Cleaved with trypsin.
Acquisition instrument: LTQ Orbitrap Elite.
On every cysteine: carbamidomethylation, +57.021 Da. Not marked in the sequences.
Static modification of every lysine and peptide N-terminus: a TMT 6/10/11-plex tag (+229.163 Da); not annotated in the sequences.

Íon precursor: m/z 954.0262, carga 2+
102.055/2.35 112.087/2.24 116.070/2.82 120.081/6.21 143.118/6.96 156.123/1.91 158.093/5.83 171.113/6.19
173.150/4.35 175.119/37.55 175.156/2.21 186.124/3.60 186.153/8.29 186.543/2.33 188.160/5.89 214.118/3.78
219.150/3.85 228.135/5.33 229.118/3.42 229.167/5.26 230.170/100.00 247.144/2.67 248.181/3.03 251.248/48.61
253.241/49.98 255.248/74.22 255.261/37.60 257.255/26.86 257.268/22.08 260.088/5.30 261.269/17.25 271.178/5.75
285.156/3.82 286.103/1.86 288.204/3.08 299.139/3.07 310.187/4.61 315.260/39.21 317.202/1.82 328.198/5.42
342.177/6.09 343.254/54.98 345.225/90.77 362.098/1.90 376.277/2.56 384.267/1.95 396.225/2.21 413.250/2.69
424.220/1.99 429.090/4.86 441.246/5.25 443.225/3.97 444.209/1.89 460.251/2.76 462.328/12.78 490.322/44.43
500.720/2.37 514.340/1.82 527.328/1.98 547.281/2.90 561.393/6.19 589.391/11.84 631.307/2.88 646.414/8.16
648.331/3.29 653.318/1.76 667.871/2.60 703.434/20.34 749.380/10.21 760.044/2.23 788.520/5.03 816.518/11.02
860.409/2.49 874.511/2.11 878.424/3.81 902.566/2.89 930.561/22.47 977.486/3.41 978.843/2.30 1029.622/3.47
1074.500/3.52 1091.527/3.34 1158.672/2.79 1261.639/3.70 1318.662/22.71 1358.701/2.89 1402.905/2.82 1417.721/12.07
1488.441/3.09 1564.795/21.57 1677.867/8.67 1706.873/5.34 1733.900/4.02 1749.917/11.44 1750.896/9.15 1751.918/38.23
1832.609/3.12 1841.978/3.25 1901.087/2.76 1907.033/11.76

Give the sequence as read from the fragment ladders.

With m/z 954.0262 and charge 2+, the precursor has a neutral mass of 1906.038 Da.

In the y series, reading runs from the C-terminus and begins at water plus a proton (19.018):
y1 175.119: +156.101 = R
y2 288.204: +113.085 = L/I
y3 345.225: +57.021 = G
y4 460.251: +115.026 = D
y5 547.281: +87.030 = S
y6 648.331: +101.050 = T
y7 749.380: +101.049 = T
y8 878.424: +129.044 = E
y9 977.486: +99.062 = V
y10 1091.527: +114.041 = N
y12 1261.639: +170.112 = a gap (could be A + V, or G + L/I, in either order)
y13 1318.662: +57.023 = G
y14 1417.721: +99.059 = V
y15 1564.795: +147.074 = F
From the final y ion to the whole peptide (MH+): 342.25 = L/I with the terminal +229.16

From the N-terminus, the b series, with one proton (1.007) as its origin:
b1 343.254: +342.247 = L/I with the terminal +229.16
b2 490.322: +147.068 = F
b3 589.391: +99.069 = V
b4 646.414: +57.023 = G
b5 703.434: +57.020 = G
b6 816.518: +113.084 = L/I
b7 930.561: +114.043 = N
b8 1029.622: +99.061 = V
b9 1158.672: +129.050 = E

The matching sequence is LFVGGLNVETTSDGLR, which has a calculated mass of 1906.036 Da. The masses do not tell L from I, so that choice is not read from the ladders.

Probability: 99%
Fragment assignments: imm. E 102.055 | imm. R-NH3 112.087 | imm. F 120.081 | internal GL-CO 143.118 | y1-NH3 158.093 | internal GL 171.113 | y1 175.119 | internal NV-CO 186.124 | internal NV 214.118 | internal FV-CO 219.150 | internal LN 228.135 | internal VE 229.118 | whole tag 230.170 | internal FV 247.144 | internal SDG 260.088 | y2-NH3 271.178 | internal GLN 285.156 | y2 288.204 | a1 315.260 | y3-NH3 328.198 | internal GGLN 342.177 | b1 343.254 | y3 345.225 | y4-NH3 443.225 | internal NVET 444.209 | y4 460.251 | a2 462.328 | b2 490.322 | y5 547.281 | a3 561.393 | b3 589.391 | y6-NH3 631.307 | b4 646.414 | y6 648.331 | b5 703.434 | y7 749.380 | a6 788.520 | b6 816.518 | y8-H2O 860.409 | y8 878.424 | a7 902.566 | b7 930.561 | y9 977.486 | b8 1029.622 | y10-NH3 1074.500 | y10 1091.527 | b9 1158.672 | y12 1261.639 | y13 1318.662 | y14 1417.721 | y15 1564.795 | precursor 1907.033